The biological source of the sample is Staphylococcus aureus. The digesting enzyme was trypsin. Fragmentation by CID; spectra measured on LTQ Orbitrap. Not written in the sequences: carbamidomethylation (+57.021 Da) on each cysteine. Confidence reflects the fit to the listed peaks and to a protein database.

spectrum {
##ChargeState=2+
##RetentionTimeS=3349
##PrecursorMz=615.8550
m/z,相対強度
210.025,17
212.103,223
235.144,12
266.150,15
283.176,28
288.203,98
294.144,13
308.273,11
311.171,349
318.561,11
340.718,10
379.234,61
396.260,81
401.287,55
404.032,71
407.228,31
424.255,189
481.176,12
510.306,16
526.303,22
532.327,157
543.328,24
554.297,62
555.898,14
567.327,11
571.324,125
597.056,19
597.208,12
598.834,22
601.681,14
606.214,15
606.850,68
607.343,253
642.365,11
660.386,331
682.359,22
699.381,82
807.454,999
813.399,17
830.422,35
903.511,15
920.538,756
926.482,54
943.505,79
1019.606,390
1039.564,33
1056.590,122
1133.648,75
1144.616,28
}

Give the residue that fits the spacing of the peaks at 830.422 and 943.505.
The separation is 113.083, consistent with leucine or isoleucine (L/I) at residue mass 113.084.

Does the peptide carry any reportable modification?
No modifications to list.

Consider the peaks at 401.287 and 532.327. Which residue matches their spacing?
gap=131.040; residue=methionine (M); residue mass=131.040

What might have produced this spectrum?
#1 PNVLFQMLLR (confidence 99%)

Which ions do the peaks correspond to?
288.203 [y2], 401.287 [y3], 532.327 [y4], 660.386 [y5], 807.454 [y6], 920.538 [y7], 1019.606 [y8], 510.306 [y8²⁺], 1133.648 [y9], 567.327 [y9²⁺], 212.103 [b2], 311.171 [b3], 424.255 [b4], 571.324 [b5], 699.381 [b6], 830.422 [b7], 943.505 [b8], 1056.590 [b9], 903.511 [y7-NH3], 294.144 [b3-NH3], 407.228 [b4-NH3], 554.297 [b5-NH3], 682.359 [b6-NH3], 813.399 [b7-NH3], 926.482 [b8-NH3], 1039.564 [b9-NH3], 283.176 [a3], 396.260 [a4], 543.328 [a5], 606.850 [precursor-H2O²⁺], 607.343 [precursor-NH3²⁺]

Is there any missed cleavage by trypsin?
None.

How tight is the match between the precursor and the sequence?
With a calculated m/z of 615.8550, the error comes to 0.0 ppm.